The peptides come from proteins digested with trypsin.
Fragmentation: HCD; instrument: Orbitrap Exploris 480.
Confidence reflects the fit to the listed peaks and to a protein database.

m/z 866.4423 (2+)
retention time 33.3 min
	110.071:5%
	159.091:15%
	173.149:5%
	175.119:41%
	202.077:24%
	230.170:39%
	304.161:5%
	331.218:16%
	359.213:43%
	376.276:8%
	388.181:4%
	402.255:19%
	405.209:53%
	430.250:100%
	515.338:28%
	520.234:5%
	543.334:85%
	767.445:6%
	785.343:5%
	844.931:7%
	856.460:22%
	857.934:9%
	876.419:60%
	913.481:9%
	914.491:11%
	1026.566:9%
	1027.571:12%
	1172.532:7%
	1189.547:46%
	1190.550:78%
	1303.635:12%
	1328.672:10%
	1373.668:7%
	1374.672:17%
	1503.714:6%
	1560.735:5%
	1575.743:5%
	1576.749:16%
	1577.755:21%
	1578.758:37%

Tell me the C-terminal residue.
Arginine, written R.

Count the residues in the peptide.
It has 13 residues.

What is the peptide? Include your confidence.
1. [+229.1629]-EAIPTDGLWDTER (confident)

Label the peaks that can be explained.
y1 175.119
y2 304.161
y3 405.209
y4 520.234
y7 876.419
y10 1189.547
y12 1373.668
b1 359.213
b2 430.250
b3 543.334
b6 856.460
b7 913.481
b8 1026.566
y3-NH3 388.181
a1 331.218
a2 402.255
a3 515.338
precursor-NH3^2 857.934
W immonium 159.091
tag ion 230.170

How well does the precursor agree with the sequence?
The computed m/z is 866.4412; the error is therefore +1.3 ppm.